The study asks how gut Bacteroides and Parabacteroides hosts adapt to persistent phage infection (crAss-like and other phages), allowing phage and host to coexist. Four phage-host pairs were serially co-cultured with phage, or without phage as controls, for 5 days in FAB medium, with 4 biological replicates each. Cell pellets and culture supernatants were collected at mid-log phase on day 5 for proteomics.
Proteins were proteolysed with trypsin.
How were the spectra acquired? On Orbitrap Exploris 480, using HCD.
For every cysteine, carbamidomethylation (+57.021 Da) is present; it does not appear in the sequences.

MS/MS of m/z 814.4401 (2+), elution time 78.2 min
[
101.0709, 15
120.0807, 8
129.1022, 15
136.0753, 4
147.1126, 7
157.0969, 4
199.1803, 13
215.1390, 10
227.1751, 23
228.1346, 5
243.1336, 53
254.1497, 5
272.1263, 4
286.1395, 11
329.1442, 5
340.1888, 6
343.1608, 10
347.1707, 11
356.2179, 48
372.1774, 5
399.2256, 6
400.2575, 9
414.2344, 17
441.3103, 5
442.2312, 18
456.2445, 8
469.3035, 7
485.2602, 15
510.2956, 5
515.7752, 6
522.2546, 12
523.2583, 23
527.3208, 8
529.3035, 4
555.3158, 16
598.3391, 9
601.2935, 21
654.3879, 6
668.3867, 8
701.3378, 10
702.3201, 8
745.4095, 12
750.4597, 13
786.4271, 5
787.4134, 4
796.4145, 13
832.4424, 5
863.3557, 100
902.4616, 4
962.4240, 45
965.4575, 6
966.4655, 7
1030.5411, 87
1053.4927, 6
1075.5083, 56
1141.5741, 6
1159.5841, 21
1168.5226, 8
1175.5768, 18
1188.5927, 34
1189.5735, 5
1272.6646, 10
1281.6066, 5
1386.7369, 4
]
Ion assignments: 147.1126 = y1 | 745.4095 = y7 | 832.4424 = y8 | 1030.5411 = y10 | 515.7752 = y10 2+ | 1159.5841 = y11 | 1272.6646 = y12 | 243.1336 = b2 | 356.2179 = b3 | 469.3035 = b4 | 598.3391 = b5 | 129.1022 = y1-H2O | 1141.5741 = y11-H2O | 215.1390 = a2 | 441.3103 = a4 | 286.1395 = PTS internal | 340.1888 = LEP internal | 485.2602 = ELLE internal
ID: IELLEPTSPESTIAK - confident
Monoisotopic mass: 1626.8716 Da | Precursor mass error: -3.7 ppm | Backbone bonds with an ion: 7 of 14 | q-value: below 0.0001 | Precursor neutral mass: 1626.866 Da | Stretches of unproven order: I1-E2, P6-T7, P9-A14